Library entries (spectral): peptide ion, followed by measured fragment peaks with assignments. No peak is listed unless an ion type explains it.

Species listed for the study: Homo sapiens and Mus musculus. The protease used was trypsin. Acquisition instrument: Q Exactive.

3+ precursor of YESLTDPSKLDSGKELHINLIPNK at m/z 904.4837
201.1231 Th / 4 <int(SL)>
212.1029 Th / 14 <int(PN)>
244.1301 Th / 3 <y2-17>
261.1550 Th / 9 <y2>
265.1181 Th / 23 <a2>
293.1129 Th / 22 <b2>
313.1871 Th / 4 <int(PSK)>
340.1974 Th / 6 <y3-18>
341.1827 Th / 11 <y3-17>
358.2081 Th / 100 <y3>
362.1349 Th / 10 <b3-18>
380.1449 Th / 16 <b3>
471.2904 Th / 5 <y4>
474.7885 Th / 3 <y8^2>
475.2203 Th / 4 <b4-18>
691.2899 Th / 5 <b6-18>
698.4228 Th / 5 <y6>
709.3021 Th / 7 <b6>
731.9246 Th / 3 <y13^2>
732.4248 Th / 5 <y13^2+i>
807.1119 Th / 7 <y22^3>
807.4467 Th / 13 <y22^3+i>
811.5062 Th / 6 <y7>
898.4817 Th / 4 <p-18^3>
948.5627 Th / 6 <y8>
950.9665 Th / 5 <b17^2>
993.5521 Th / 4 <y18-17^2>
1002.0683 Th / 20 <y18^2>
1007.5107 Th / 6 <b18^2>
1059.5778 Th / 6 <y19^2>
1064.5411 Th / 3 <b19^2>
1110.1019 Th / 9 <y20^2>
1112.5673 Th / 4 <b20-17^2>
1121.0721 Th / 13 <b20^2>
1168.6021 Th / 4 <b21-18^2>
1169.1095 Th / 6 <b21-17^2>
1177.6190 Th / 33 <b21^2>
1210.1746 Th / 11 <y22^2>
1249.5933 Th / 6 <b11>
Assignment confidence: confident, 99%